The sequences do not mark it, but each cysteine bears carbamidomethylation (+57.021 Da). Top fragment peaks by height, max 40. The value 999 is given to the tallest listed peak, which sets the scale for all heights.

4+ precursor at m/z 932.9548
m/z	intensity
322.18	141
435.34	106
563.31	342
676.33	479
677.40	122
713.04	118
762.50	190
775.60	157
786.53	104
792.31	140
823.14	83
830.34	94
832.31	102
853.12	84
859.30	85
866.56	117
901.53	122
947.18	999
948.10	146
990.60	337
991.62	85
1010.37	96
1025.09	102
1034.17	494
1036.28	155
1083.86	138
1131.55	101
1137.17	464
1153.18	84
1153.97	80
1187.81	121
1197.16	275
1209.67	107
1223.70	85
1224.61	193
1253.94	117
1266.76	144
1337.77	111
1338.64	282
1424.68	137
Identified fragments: 322.18 -> y2, 435.34 -> y3, 563.31 -> y4, 676.33 -> y5, 775.60 -> y6, 1209.67 -> y10, 1266.76 -> y11, 1424.68 -> y13, 713.04 -> y13++, 762.50 -> y14++, 947.18 -> y18++, 990.60 -> y19++, 1034.17 -> y20++, 1083.86 -> y21++, 1253.94 -> y24++, 1223.70 -> b11, 1153.18 -> b22++, 1025.09 -> y20-H2O++, 1187.81 -> y23-H2O++, 1337.77 -> b12 or b27-H2O++, 677.40 -> y5 isotope
Interpretation: IDDNGFVTM[+15.9949]TINPEVSSPGSQVGTGGDDFVLQIFR - 0.90
Chemical formula: C162H250N42O57S
Calculated monoisotopic mass: 3727.7676 Da
Share of listed intensity explained: 62%
Cleavages seen: 14 of 34
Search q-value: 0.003
Protein: Bifunctional pilus assembly protein PilQ/type II secretion pathway protein D (pilQ, A0A5M3T0T7)

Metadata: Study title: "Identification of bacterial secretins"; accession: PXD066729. Cell envelopes isolated by mechanical breakage and differential centrifugation, Triton X-100 autolysis, ultracentrifugation, CsCl and sucrose gradients; nozzle-enriched fractions or SDS-PAGE bands trypsin-digested; label-free LC-MS/MS on Orbitrap Elite. The sample: organism: Limnospira platensis (Arthrospira platensis); material: cell envelope. Proteins were proteolysed with trypsin. The fragmentation method was CID, and the measurements were made on LTQ Orbitrap Elite. Fragments were measured at unit resolution, so match them within 0.5 m/z.